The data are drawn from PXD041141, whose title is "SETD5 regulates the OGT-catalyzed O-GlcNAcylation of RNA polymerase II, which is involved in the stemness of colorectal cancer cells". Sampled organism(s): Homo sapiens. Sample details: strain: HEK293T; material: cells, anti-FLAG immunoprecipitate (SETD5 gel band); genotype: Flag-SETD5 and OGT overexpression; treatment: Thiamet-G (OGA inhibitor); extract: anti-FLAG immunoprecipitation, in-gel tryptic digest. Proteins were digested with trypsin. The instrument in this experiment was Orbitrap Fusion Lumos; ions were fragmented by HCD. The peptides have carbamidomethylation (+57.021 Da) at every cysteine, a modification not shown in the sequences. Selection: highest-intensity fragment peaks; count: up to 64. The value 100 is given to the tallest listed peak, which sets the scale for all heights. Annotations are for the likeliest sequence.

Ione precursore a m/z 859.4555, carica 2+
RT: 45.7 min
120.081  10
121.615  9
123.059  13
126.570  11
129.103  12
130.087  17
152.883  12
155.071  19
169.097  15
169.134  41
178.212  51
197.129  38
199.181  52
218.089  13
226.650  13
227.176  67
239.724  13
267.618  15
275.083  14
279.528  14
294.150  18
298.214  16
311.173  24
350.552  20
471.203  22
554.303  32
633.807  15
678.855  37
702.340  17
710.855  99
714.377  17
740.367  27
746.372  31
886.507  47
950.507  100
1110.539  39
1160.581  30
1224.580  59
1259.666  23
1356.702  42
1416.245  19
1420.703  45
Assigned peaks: 294.150: y(2)+, 554.303: y(4)+, 740.367: y(6)+, 950.507: y(8)+, 1110.539: y(9)+, 1224.580: y(10)+, 1420.703: y(12)+, 710.855: y(12)++, 746.372: y(13)++, 227.176: b(2)+, 298.214: b(3)+, 129.103: y(1)-H2O+, 130.087: y(1)-NH3+, 886.507: y(8)-CH4SO+, 1160.581: y(10)-CH4SO+, 1356.702: y(12)-CH4SO+, 678.855: y(12)-CH4SO++, 702.340: y(12)-NH3++, 714.377: y(13)-CH4SO++, 199.181: a(2)+, 169.097: AP internal, 169.134: PV-CO internal, 197.129: PV internal, 275.083: NC internal, 311.173: PVN internal, 471.203: PVNC internal, 120.081: immonium F
Top candidate: LLAPVNCPIADFLM(ox)K
Certainty: confident, 99%
Could also be: nothing close
PTMs: oxidation on M14; Calculated mass: 1716.8943 Da; Precursor error: +1.3 ppm; Matched intensity: 79%; Bond coverage: 8 of 14; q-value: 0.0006; Species: Homo sapiens